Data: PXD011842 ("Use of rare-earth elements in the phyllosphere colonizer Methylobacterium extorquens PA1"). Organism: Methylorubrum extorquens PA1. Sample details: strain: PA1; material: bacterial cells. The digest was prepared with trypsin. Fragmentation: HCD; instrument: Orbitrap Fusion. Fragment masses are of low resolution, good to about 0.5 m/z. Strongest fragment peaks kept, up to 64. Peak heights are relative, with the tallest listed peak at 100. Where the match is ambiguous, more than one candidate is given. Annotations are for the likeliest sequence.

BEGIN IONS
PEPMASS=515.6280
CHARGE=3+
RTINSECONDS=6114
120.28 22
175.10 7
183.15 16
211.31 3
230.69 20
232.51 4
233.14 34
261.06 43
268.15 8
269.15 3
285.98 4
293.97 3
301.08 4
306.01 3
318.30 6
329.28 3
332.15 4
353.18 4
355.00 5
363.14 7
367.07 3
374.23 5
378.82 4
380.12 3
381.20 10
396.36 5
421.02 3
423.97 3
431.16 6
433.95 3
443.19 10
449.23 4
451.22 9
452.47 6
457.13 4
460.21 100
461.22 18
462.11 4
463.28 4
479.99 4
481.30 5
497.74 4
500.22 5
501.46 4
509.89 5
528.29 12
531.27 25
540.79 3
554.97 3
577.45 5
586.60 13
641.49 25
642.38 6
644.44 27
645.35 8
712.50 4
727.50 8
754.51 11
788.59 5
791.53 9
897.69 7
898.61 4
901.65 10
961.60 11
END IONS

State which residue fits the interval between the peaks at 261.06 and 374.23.
Taking the difference yields 113.17, in agreement with leucine or isoleucine (L/I), residue mass 113.08.

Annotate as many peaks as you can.
175.10 is y1 +R | 363.14 is y3 +GM | 460.21 is y4 +P | 230.69 is y4++ | 531.27 is y5 +A | 644.44 is y6 +L | 791.53 is y7 +M(ox) | 396.36 is y7++ | 961.60 is y9 +GL | 481.30 is y9++ | 586.60 is y11++ +PL | 261.06 is b2 +FL | 374.23 is b3 +L | 641.49 is b6 +PLG | 754.51 is b7 +L | 901.65 is b8 +M(ox) | 451.22 is b8++ | 233.14 is a2 | 443.19 is y4-NH3 or a4 | 461.22 is y4 isotope | 642.38 is b6 isotope | 645.35 is y6 isotope

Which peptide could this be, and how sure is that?
FLLPLGLM(ox)LAPGMR
Posterior probability: 99%

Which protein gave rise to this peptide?
Invasion-associated locus B family protein (BK022_24090, A0A1S1P127), residues 133 to 146.